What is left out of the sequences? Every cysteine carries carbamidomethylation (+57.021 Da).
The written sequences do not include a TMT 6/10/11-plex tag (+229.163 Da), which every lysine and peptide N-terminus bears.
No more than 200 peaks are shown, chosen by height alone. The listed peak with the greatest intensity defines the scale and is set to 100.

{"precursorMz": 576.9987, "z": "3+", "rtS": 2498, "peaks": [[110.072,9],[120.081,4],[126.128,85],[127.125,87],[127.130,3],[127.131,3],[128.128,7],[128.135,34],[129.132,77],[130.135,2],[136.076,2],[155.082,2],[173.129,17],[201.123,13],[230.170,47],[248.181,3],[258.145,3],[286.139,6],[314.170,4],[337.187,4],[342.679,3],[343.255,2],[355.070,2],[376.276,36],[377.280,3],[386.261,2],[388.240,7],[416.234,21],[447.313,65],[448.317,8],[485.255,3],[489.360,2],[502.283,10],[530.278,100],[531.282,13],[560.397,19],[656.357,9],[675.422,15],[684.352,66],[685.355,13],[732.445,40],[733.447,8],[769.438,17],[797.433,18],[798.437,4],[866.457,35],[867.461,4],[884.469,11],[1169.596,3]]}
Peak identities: 376.276 y1 +K; 447.313 y2 +A; 560.397 y3 +I; 675.422 y4 +D; 732.445 y5 +G; 416.234 b2 +GE; 530.278 b3 +N; 684.352 b5 +PG; 797.433 b6 +L; 884.469 b7 +S; 1169.596 b10 +IGD; 866.457 b7-H2O; 388.240 a2; 502.283 a3; 656.357 a5; 769.438 a6; 155.082 PG internal; 173.129 LS-CO internal; 201.123 LS internal; 258.145 GLS internal; 286.139 IGD internal; 230.170 tag ion; 126.128 reporter ion; 127.125 reporter ion; 127.130 reporter ion; 127.131 reporter ion; 128.128 reporter ion; 128.135 reporter ion; 129.132 reporter ion; 130.135 reporter ion; 377.280 y1 iso1; 448.317 y2 iso1; 531.282 b3 iso1; 685.355 b5 iso1; 733.447 y5 iso1; 798.437 b6 iso1; 867.461 b7-H2O iso1
Sequence: GENPGLSIGDIAK, probability 99%
Backbone bonds with an ion: 10 of 12; From protein: High mobility group box 1b (hmgb1b, X1WFI9); Taxon: Danio rerio; Order not shown by the fragments: G1-E2, P4-G5

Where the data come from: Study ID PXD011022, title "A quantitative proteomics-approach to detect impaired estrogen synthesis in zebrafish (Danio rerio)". Sample origin: Danio rerio. Recorded for this sample: material: testis; time: 21 days exposure. Cleavage enzyme: trypsin. MS used: Q Exactive.